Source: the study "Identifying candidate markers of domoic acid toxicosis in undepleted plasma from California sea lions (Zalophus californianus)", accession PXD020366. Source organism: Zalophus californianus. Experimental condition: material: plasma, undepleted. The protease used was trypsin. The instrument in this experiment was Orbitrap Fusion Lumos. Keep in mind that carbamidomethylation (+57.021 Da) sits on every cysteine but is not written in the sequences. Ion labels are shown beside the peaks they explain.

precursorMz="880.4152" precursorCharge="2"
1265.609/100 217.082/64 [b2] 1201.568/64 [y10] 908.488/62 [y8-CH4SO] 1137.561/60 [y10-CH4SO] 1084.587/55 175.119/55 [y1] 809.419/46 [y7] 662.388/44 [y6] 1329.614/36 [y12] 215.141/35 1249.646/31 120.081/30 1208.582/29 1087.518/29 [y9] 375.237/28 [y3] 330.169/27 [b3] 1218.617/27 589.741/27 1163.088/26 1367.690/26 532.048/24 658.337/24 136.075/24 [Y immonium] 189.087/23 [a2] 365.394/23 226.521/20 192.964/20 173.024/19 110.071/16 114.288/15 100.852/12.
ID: TDLTGANDYM[Oxidation]STVTVR [0.99]
Modified residues: oxidation on M10
Elemental formula: C72H118N20O29S
Theoretical neutral mass: 1758.8094 Da
Error: +3.6 ppm
Explained intensity: 50%
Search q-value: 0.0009
Organism: Zalophus californianus
Observed mass: 1758.816 Da
Stretches of unproven order: T1-D2, G5-A6, D8-Y9, S11-V13, T14-V15